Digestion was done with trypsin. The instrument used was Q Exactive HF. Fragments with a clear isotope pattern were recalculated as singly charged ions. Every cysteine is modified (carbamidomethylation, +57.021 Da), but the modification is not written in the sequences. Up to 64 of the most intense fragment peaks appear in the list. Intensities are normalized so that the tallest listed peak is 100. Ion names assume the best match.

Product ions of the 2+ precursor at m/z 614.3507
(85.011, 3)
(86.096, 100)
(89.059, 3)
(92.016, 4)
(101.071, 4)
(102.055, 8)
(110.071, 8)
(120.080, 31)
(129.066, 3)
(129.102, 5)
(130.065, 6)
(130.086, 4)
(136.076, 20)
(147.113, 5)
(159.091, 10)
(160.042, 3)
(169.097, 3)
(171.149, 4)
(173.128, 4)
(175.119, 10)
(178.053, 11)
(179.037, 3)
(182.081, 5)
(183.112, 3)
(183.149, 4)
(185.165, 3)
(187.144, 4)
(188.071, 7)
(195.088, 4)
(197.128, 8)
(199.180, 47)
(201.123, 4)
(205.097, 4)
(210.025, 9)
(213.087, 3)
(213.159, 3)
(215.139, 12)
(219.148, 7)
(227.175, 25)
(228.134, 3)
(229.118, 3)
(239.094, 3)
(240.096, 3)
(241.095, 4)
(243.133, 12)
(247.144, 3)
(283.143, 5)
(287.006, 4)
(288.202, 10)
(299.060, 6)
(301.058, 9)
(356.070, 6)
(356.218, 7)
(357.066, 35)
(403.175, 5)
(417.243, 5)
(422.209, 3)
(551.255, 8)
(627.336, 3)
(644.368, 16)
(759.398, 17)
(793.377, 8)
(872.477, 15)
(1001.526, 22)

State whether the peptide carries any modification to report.
No, none to report.

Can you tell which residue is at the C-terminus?
Residue: arginine (R).

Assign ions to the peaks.
175.119	y1
288.202	y2
417.243	y3
644.368	y5
759.398	y6
872.477	y7
1001.526	y8
227.175	b2
356.218	b3
627.336	y5-NH3
199.180	a2
201.123	internal-ID-CO
215.139	internal-LE-CO
228.134	internal-NI
229.118	internal-ID
243.133	internal-LE
86.096	imm L/I
102.055	imm E

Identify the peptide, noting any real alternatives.
LLEIDNIELR, 99%

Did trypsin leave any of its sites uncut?
No.

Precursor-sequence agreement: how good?
Computed m/z 614.3508, giving -0.2 ppm error.

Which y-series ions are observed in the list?
y1, y2, y3, y5, y6, y7 and y8.

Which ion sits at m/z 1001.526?
For m/z 1001.526, the assignment is y8: the last 8 residues (EIDNIELR), charge 1+.